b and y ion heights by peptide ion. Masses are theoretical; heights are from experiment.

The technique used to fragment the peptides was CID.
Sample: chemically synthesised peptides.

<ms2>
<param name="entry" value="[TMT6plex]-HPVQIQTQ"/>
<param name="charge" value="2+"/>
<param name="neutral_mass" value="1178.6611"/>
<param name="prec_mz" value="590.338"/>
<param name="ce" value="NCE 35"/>
<mz>248.1241 346.2081 367.2291 376.1827 402.7501 464.2819 466.7794 489.2667 517.3032 563.3503 617.3253 691.4089 804.4929 813.4465 932.5515 1033.5992</mz>
<int>31 19 29 14 17 4 80 11 100 38 10 32 60 24 68 14</int>
<assignment>"y2" "b4^2" "b1" "y3" "b5^2" "b2" "b6^2" "y4" "b7^2" "b3" "y5" "b4" "b5" "y7" "b6" "b7"</assignment>
</ms2>

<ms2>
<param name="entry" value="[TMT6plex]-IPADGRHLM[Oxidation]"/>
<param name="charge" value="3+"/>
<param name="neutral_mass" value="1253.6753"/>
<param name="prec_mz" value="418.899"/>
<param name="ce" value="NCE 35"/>
<mz>166.0532 279.1373 286.6523 315.1630 343.2543 372.6765 408.1951 440.3070 456.7214 488.7799 511.3441 545.3220 572.2973 626.3711 629.3188 744.3458</mz>
<int>20 16 1 100 35 47 6 2 6 55 24 81 1 46 2 12</int>
<assignment>"y1" "y2" "y4^2" "y5^2" "b1" "y6^2" "y7^2" "b2" "y8^2" "b7^2" "b3" "b8^2" "y4" "b4" "y5" "y6"</assignment>
</ms2>

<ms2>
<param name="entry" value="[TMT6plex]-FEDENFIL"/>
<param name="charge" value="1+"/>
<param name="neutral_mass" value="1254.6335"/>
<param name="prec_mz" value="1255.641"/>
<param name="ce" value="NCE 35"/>
<mz>377.2386 506.2812 621.3082 750.3508 864.3937 1011.4621 1124.5461</mz>
<int>2 6 33 13 26 83 100</int>
<assignment>"b1" "b2" "b3" "b4" "b5" "b6" "b7"</assignment>
</ms2>

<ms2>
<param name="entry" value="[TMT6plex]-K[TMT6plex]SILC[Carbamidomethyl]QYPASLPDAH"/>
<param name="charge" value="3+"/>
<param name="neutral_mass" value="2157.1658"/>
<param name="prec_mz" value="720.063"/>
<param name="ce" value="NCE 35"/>
<mz>227.1139 337.7337 394.2757 404.2034 439.1936 450.8178 485.7351 530.8331 549.7643 552.2776 587.4281 594.8624 629.7797 639.3097 674.4601 676.3940 710.3468 724.9204 760.4390 787.5442 803.9550 807.3995 860.4970 900.6282 966.5369 970.4629 1002.0554 1188.7175 1351.7808 1371.6361</mz>
<int>7 1 4 1 22 5 2 5 3 5 2 42 1 6 2 100 2 2 28 4 46 25 56 5 73 4 51 3 10 1</int>
<assignment>"y2" "b2^2" "b3^2" "y8^2" "y4" "b4^2" "y9^2" "b5^2" "y10^2" "y5" "b1" "b6^2" "y11^2" "y6" "b2" "b7^2" "y7" "b8^2" "b9^2" "b3" "b10^2" "y8" "b11^2" "b4" "b13^2" "y9" "b14^2" "b6" "b7" "y12"</assignment>
</ms2>

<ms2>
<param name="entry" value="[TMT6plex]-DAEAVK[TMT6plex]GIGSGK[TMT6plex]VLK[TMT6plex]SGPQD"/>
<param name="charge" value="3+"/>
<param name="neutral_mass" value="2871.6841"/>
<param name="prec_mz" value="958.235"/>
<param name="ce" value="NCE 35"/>
<mz>345.1971 359.1561 416.1776 503.2096 536.8137 545.2769 565.3345 616.3140 621.8765 650.3873 693.9033 715.3824 722.4140 743.9533 787.4693 815.9800 860.4675 872.5221 901.0430 973.5516 1007.1192 1072.6200 1079.6617 1129.1959 1129.6617 1164.7145 1185.7482 1229.2642 1242.7458 1257.7749 1264.7544 1299.7672 1386.7993 1429.8779 1443.8208 1486.8993 1573.9314 1630.9529 1744.0369 1801.0583</mz>
<int>13 4 8 2 11 21 11 19 17 9 6 19 4 13 8 38 30 11 100 23 34 40 17 13 23 40 32 17 17 23 47 9 6 2 4 6 4 13 2 6</int>
<assignment>"b1" "y3" "y4" "y5" "y8^2" "b3" "b7^2" "b4" "b8^2" "b9^2" "b10^2" "b5" "b11^2" "y10^2" "y11^2" "y12^2" "y6" "y13^2" "b12^2" "y7" "b14^2" "y8" "y15^2" "y16^2" "b7" "y17^2" "b15^2" "b16^2" "b8" "b17^2" "y19^2" "b9" "b10" "y9" "b11" "y10" "y11" "y12" "y13" "y14"</assignment>
</ms2>

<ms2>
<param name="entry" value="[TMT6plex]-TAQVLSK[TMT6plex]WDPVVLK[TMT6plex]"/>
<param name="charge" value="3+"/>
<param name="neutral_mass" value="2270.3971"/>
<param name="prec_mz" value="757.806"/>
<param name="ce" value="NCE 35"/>
<mz>376.2757 489.3598 530.3136 588.4282 593.8817 629.3820 686.9213 687.4966 721.9604 742.4661 744.4348 784.5494 822.0184 842.4954 871.5527 892.0295 899.5764 935.5820 948.5716 971.1005 1085.6556</mz>
<int>4 4 2 4 4 2 3 4 1 3 100 50 2 2 2 1 2 2 2 2 1</int>
<assignment>"y1" "y2" "b3" "y3" "b7^2" "b4" "b8^2" "y4" "y8^2" "b5" "b9^2" "y5" "y10^2" "b11^2" "y11^2" "b12^2" "y6" "y12^2" "b13^2" "y13^2" "y7"</assignment>
</ms2>

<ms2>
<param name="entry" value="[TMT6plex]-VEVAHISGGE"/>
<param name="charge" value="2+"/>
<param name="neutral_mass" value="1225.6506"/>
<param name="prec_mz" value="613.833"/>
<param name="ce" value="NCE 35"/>
<mz>205.0819 262.1034 329.2386 349.1354 383.2265 439.7685 458.2812 462.2195 483.2845 511.7953 540.3060 557.3496 599.2784 628.3867 670.3155 765.4457 769.3839 878.5297 898.4265</mz>
<int>3 2 1 8 100 35 7 11 51 28 47 11 10 50 4 40 3 17 1</int>
<assignment>"y2" "y3" "b1" "y4" "b5^2" "b6^2" "b2" "y5" "b7^2" "b8^2" "b9^2" "b3" "y6" "b4" "y7" "b5" "y8" "b6" "y9"</assignment>
</ms2>

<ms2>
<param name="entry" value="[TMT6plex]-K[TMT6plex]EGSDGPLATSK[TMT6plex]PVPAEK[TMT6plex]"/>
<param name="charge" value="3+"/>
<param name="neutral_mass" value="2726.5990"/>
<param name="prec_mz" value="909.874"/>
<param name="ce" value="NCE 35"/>
<mz>358.7390 376.2757 430.7657 488.2792 505.3183 516.7899 565.3163 576.3555 587.4281 613.8973 621.8583 657.3769 673.4082 707.9371 716.4707 743.4557 751.4167 772.4766 773.4922 799.9977 848.5241 860.5242 869.5294 877.0349 930.0457 934.5483 975.5511 978.0643 978.5721 1006.5751 1028.1063 1032.5726 1071.0963 1112.1512 1176.6725 1226.7872 1242.7095 1313.7466 1414.7942 1485.9041 1501.8263 1598.9882 1753.0624 1859.0841</mz>
<int>1 13 1 17 5 4 3 2 10 9 8 21 66 21 11 12 2 5 2 2 8 7 77 88 36 2 100 2 7 12 30 4 8 4 20 7 5 13 8 2 4 3 7 1</int>
<assignment>"b2^2" "y1" "b4^2" "b5^2" "y2" "b6^2" "b7^2" "y3" "b1" "y7^2" "b8^2" "b9^2" "y4" "y9^2" "b2" "y10^2" "b11^2" "y5" "b3" "y11^2" "y12^2" "b4" "y6" "y13^2" "b12^2" "y14^2" "b5" "y15^2" "b13^2" "y16^2" "b14^2" "b6" "y17^2" "b16^2" "b17^2" "y7" "b8" "b9" "b10" "y10" "b11" "y11" "y13" "b12"</assignment>
</ms2>

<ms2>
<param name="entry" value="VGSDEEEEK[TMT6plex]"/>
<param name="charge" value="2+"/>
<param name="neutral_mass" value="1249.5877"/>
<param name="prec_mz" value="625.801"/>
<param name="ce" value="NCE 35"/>
<mz>244.1292 359.1561 376.2757 446.7267 488.1987 504.2402 505.3183 547.7562 576.2669 617.2413 634.3609 746.2839 763.4035 875.3265 892.4461 1007.4730 1094.5051</mz>
<int>4 17 86 5 10 19 100 59 17 49 61 26 69 28 36 5 6</int>
<assignment>"b3" "b4" "y1" "y5^2" "b5" "y6^2" "y2" "y7^2" "y8^2" "b6" "y3" "b7" "y4" "b8" "y5" "y6" "y7"</assignment>
</ms2>

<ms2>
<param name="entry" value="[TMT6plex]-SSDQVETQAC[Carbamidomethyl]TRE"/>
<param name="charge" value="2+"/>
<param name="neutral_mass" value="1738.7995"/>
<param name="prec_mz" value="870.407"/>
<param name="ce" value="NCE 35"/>
<mz>317.2022 404.2343 405.2092 519.2612 565.2399 636.2770 647.3198 712.3095 746.3882 764.3356 796.8804 865.3832 875.4308 976.4785 994.4258 1093.4943 1104.5371 1175.5742 1221.5529 1335.6049 1336.5797 1423.6118 1436.6525</mz>
<int>5 8 3 100 6 11 30 2 24 9 46 3 10 14 19 11 16 13 65 4 6 9 2</int>
<assignment>"b1" "b2" "y3" "b3" "y4" "y5" "b4" "y12^2" "b5" "y6" "b12^2" "y7" "b6" "b7" "y8" "y9" "b8" "b9" "y10" "b10" "y11" "y12" "b11"</assignment>
</ms2>

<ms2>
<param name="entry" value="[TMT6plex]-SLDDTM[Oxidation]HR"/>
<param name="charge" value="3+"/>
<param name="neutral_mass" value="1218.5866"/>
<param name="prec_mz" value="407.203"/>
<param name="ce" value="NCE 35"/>
<mz>156.5926 175.1190 230.1103 280.6341 312.1779 317.2022 338.1476 395.6610 430.2863 459.2133 523.2448 545.3132 560.2609 660.3402 675.2879 761.3879 908.4233</mz>
<int>9 18 9 97 47 6 100 50 24 26 15 85 9 76 3 9 6</int>
<assignment>"y2^2" "y1" "y3^2" "y4^2" "y2" "b1" "y5^2" "y6^2" "b2" "y3" "b7^2" "b3" "y4" "b4" "y5" "b5" "b6"</assignment>
</ms2>

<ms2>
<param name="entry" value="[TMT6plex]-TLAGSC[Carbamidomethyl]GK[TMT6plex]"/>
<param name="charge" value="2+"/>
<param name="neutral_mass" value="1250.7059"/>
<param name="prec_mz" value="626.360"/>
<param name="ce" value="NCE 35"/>
<mz>331.2179 376.2757 433.2972 444.3019 461.2549 515.3391 572.3605 593.3278 659.3926 680.3599 737.3813 808.4185 819.4232 876.4446 921.5025</mz>
<int>40 16 20 54 2 69 26 39 14 25 100 78 10 8 55</int>
<assignment>"b1" "y1" "y2" "b2" "y7^2" "b3" "b4" "y3" "b5" "y4" "y5" "y6" "b6" "b7" "y7"</assignment>
</ms2>